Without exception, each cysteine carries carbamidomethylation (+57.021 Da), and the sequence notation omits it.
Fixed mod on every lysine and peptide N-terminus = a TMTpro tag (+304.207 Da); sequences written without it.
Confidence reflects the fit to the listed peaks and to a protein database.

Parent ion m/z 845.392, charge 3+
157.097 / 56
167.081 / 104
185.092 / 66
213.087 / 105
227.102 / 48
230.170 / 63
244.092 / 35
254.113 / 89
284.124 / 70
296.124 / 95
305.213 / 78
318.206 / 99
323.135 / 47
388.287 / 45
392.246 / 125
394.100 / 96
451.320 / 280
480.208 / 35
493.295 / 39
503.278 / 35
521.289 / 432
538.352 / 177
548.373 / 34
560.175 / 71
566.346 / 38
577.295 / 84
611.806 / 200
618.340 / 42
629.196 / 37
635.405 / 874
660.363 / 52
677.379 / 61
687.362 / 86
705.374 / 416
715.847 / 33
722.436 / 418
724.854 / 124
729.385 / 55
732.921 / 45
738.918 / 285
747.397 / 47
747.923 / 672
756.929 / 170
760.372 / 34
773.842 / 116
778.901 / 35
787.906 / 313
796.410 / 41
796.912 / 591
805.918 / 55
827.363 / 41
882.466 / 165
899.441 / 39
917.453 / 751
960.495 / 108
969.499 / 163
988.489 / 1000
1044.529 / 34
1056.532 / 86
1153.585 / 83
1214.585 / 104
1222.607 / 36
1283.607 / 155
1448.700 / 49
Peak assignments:
451.320	y1
538.352	y2
635.405	y3
318.206	y3 2+
722.436	y4
882.466	y5
969.499	y6
1056.532	y7
1153.585	y8
577.295	y8 2+
773.842	y11 2+
392.246	b1
521.289	b2
618.340	b3
705.374	b4
917.453	b6
988.489	b7
1214.585	b9
1222.607	y9-H3PO4
611.806	y9-H3PO4 2+
1448.700	y11-H3PO4
724.854	y11-H3PO4 2+
760.372	y12-H3PO4 2+
503.278	b2-H2O
687.362	b4-H2O
899.441	b6-H2O
1283.607	b10-H3PO4
493.295	a2
677.379	a4
960.495	a7
157.097	internal-PS-CO
167.081	internal-PS-H2O
185.092	internal-PS
213.087	internal-PD
227.102	internal-EP
284.124	internal-PDA
394.100	internal-PES(ph)
305.213	whole tag
Assignment: SEPSPDAPES(ph)PSSCSPSK (99%)
Modifications: phosphorylation on S10
Formula: C90[13C]14H167N22[15N]4O42PS
Explained intensity: 70%
Bonds covered: 15 of 17
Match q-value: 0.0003
Protein: NHS-like protein 1 (NHSL1, Q5SYE7)
Order not shown by the fragments: P5-D6, P8-E9

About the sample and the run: The sample comes from Homo sapiens. Sample conditions: run type: fraction series; extract: Fe-NTA phosphopeptide enrichment; fraction: 9. Protein digestion was performed with trypsin. Fragmentation by HCD; spectra measured on Orbitrap Ascend.